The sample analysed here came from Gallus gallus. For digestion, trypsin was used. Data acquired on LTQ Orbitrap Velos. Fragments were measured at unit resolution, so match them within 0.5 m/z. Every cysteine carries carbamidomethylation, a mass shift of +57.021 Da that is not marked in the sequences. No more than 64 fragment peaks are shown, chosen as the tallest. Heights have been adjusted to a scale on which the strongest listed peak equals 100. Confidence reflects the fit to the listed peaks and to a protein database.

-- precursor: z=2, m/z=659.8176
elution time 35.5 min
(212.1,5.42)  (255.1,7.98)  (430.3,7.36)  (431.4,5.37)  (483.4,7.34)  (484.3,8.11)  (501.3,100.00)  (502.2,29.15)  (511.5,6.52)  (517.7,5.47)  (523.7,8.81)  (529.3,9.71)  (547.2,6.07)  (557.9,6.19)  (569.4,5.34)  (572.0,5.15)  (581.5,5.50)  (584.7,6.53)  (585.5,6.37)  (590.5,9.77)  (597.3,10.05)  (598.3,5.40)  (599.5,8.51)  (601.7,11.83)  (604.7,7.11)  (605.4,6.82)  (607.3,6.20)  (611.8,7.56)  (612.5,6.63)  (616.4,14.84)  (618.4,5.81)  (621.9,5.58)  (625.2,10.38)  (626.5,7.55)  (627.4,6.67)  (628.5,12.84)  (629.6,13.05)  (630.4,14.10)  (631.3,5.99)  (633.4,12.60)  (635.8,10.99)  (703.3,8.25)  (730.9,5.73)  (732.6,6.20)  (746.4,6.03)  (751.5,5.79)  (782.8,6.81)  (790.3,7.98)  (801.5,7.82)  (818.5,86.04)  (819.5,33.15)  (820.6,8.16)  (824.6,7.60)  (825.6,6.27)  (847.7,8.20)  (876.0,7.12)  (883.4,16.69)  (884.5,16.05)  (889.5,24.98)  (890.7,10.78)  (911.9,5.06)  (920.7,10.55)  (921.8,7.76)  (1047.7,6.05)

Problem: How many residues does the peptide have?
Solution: 11 residues in total.

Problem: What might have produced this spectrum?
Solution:
1) SWRWSDGTAPR 99%

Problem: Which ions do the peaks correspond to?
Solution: 501.3 is y5, 818.5 is b6, 819.5 is b6 isotope, 502.2 is y5 isotope, 889.5 is y8, 616.4 is b4 or y6, 703.3 is y7 or b5, 484.3 is y5-NH3, 801.5 is b6-NH3, 430.3 is b3, 483.4 is y5-H2O, 1047.7 is b9

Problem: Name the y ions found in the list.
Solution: y5 and y8.